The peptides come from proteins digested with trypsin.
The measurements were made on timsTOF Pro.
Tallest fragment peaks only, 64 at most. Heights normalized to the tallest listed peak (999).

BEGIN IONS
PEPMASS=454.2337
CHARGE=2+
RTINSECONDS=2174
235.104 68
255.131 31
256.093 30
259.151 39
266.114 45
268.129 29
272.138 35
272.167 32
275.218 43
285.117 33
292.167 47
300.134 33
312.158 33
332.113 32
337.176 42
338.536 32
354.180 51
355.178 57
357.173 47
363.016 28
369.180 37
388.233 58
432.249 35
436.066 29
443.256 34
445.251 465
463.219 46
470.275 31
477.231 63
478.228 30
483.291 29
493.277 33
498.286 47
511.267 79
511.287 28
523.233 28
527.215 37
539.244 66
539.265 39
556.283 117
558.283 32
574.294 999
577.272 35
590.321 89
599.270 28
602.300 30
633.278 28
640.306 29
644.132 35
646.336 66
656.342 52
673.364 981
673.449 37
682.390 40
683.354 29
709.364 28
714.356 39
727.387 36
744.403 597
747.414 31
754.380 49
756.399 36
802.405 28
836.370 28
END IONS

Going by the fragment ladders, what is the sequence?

The precursor sits at m/z 454.2337 with charge 2+, so the neutral mass is 906.453 Da.

y ions in order from the C-terminus, measured from water plus a proton (19.018):
y(n) 388.233: +369.215 = an unresolved gap
y(n) 445.251: +57.018 = G
y(n) 574.294: +129.043 = E
y(n) 673.364: +99.070 = V
y(n) 744.403: +71.039 = A
Beyond the last y ion, up to the whole peptide (MH+): 163.06 = Y

With a proton (1.007) as the starting point, the b ladder from the N-terminus reads:
b2 235.104: +234.097 = a gap that fits A + Y, or F + S, or H + P (order open)
b4 463.219: +228.115 = a gap that fits D + L/I, or E + V (order open)

From these steps alone: YAVEG[369.215 Da].

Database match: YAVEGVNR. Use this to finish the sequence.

369.215 Da is VNR, whose residues add up to 369.212.
Peptide mass: 906.456 Da (calculated).

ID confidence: confident, 99%
Fragment matches:
* 388.233 = y3
* 445.251 = y4
* 574.294 = y5
* 673.364 = y6
* 744.403 = y7
* 235.104 = b2
* 463.219 = b4
* 272.138 = y2-17
* 556.283 = y5-18
* 656.342 = y6-17
* 727.387 = y7-17